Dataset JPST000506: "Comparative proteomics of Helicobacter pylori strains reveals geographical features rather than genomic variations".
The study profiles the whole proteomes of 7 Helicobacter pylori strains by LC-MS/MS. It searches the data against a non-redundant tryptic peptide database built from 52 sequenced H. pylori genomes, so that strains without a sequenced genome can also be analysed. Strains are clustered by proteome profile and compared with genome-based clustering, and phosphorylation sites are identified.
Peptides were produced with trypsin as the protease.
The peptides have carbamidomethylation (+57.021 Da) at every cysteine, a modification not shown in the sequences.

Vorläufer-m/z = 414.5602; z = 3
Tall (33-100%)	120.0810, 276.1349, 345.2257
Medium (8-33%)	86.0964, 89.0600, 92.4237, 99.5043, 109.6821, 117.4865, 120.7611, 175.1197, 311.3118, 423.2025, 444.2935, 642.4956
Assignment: FQFLFDVGLR 0.99
Mods: none
Chemical formula: C61H88N14O14
Bonds covered: 5 of 9
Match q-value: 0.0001
Observed mass: 1240.659 Da
Residues whose order the peaks leave open: F1-Q2, L4-D6, G8-L9
Fragment matches:
86.0964,imm L/I
120.0810,imm F
175.1197,y1
276.1349,b2
345.2257,y3
423.2025,b3
444.2935,y4